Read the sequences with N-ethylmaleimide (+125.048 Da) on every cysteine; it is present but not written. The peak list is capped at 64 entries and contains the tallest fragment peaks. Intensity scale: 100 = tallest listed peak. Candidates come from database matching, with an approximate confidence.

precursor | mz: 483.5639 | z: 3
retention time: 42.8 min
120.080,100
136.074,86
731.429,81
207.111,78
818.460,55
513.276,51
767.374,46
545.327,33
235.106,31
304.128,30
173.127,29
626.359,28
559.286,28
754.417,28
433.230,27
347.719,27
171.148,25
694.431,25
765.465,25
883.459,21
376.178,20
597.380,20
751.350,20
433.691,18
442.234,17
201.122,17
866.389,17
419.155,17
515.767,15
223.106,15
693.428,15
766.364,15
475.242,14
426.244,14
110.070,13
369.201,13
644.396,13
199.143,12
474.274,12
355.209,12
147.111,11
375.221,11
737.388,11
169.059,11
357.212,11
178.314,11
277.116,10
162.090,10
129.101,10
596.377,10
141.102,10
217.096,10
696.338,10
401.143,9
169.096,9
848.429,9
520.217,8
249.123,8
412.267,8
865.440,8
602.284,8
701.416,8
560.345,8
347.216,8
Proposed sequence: (pyro)-EGYSFEQISAHAK
Confidence: moderate
Precursor neutral mass: 1447.670 Da
Annotation: imm F 120.080; imm Y 136.074; internal-SF-CO 207.111; y(5) 513.276; internal-SF 235.106; a(3) 304.128; y(6) 626.359; y(10)++ 559.286; y(7) 754.417; y(8)-H2O++ 433.230; y(8) 883.459; y(8)++ 442.234; y(2)-NH3 201.122; b(4) 419.155; y(9)++ 515.767; y(4) 426.244; imm H 110.070; y(7)-NH3++ 369.201; y(3) 355.209; y(1) 147.111; y(7)-NH3 737.388; b(2) 169.059; internal-FE 277.116; y(1)-H2O 129.101; internal-SF-H2O 217.096; b(4)-H2O 401.143; internal-FE-CO 249.123

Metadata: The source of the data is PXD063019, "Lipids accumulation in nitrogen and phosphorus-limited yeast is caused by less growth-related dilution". Organisms in this study: Yarrowia lipolytica and Rhodotorula toruloides. Sample conditions: strain: IFO0880; material: cells; method: label-free data-dependent acquisition, Orbitrap Fusion Lumos. The protease here was trypsin. Spectra were acquired by HCD fragmentation.